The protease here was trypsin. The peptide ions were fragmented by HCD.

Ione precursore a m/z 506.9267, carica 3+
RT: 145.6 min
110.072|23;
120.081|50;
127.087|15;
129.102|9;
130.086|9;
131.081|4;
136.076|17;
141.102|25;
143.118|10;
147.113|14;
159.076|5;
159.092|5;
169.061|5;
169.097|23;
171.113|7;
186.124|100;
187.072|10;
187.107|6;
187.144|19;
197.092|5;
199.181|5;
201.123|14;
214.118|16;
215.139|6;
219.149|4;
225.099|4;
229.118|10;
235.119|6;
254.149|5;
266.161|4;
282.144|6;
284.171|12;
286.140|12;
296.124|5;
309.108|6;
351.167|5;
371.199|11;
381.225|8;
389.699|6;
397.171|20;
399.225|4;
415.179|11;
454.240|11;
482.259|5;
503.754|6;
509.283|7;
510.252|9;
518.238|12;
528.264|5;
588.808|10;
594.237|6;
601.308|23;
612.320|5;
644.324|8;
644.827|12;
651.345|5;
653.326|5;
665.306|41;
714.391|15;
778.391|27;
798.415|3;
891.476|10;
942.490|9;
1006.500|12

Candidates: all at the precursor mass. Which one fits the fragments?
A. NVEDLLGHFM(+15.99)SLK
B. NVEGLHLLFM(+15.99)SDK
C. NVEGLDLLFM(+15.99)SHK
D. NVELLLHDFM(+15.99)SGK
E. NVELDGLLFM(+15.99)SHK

Answer: C

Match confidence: 99%
Assignments: 186.124 = a(2), 120.081 = immonium F, 665.306 = y(5), 778.391 = y(6), 601.308 = y(5)-CH4SO, 110.072 = immonium H, 214.118 = b(2), 714.391 = y(6)-CH4SO, 201.123 = int. VE-CO, 147.113 = y(1), 284.171 = y(2), 1006.500 = y(8), 518.238 = y(4), 644.827 = y(11)-H2O 2+ M+1, 286.140 = int. VEG, 371.199 = y(3), 454.240 = y(4)-CH4SO, 415.179 = int. EGLD, 187.072 = int. EG, 229.118 = int. VE, 143.118 = int. GL-CO, 588.808 = y(10) 2+, 891.476 = y(7), 129.102 = y(1)-H2O, 130.086 = y(1)-NH3, 644.324 = y(11)-H2O 2+, 171.113 = int. GL, 503.754 = y(8) 2+, 389.699 = y(6) 2+, 197.092 = b(2)-NH3, 653.326 = y(11) 2+, 159.076 = int. EG-CO, 169.061 = int. EG-H2O, 225.099 = int. SH, 399.225 = int. VEGL, 266.161 = y(2)-H2O